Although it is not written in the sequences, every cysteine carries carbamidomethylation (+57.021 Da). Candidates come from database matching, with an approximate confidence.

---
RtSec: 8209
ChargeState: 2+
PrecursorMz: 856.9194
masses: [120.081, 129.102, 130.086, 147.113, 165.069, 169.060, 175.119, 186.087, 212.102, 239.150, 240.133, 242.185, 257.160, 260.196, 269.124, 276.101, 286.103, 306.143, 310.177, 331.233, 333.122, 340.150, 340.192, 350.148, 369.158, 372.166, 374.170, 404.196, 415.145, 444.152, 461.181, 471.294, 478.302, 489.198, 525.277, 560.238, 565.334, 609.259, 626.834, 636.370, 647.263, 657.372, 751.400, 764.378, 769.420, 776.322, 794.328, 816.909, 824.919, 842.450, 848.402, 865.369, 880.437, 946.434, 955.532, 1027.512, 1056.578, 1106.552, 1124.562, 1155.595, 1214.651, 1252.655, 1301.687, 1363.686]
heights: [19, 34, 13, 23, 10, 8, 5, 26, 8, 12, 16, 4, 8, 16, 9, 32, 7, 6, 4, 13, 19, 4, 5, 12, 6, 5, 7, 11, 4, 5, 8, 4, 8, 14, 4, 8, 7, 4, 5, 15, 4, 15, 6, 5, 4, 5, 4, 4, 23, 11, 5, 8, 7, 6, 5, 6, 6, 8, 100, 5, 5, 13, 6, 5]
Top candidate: GQM[Oxidation]QKPFEDASFALK (99%)
Mods: oxidation on M3 | Elemental formula: C76H117N19O24S | Theoretical neutral mass: 1711.8240 Da | Source protein: Peptidyl-prolyl cis-trans isomerase (pin1, Q6PBX1) | Protein's organism: Danio rerio | Measured neutral mass: 1711.824 Da | Residues whose order the peaks leave open: G1-Q2
Fragment assignments:
y1: 147.113
y2: 260.196
y3: 331.233
y4: 478.302
y5: 565.334
y6: 636.370
y7: 751.400
y8: 880.437
y9: 1027.512
y10: 1124.562
y11: 1252.655
y11^2: 626.834
y13^2: 764.378
b2: 186.087
b3: 333.122
b4: 461.181
y1-H2O: 129.102
y1-NH3: 130.086
y2-H2O: 242.185
y10-H2O: 1106.552
y12-NH3: 1363.686
b2-NH3: 169.060
b3-CH4SO: 269.124
b4-NH3: 444.152
b5-CH4SO: 525.277
prec-CH4SO^2: 824.919
prec-NH3^2: 848.402
internal QK: 257.160
internal QM[Oxidation]: 276.101
internal ASF: 306.143
internal PFE: 374.170
internal M[Oxidation]QK: 404.196
internal PFED: 489.198
internal PFEDA: 560.238
internal PFEDAS: 647.263
imm(F): 120.081

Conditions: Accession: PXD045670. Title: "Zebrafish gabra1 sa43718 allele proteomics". The sample under study is from Danio rerio. Experimental condition: material: whole brain homogenate. Digest: trypsin. Instrument | Q Exactive.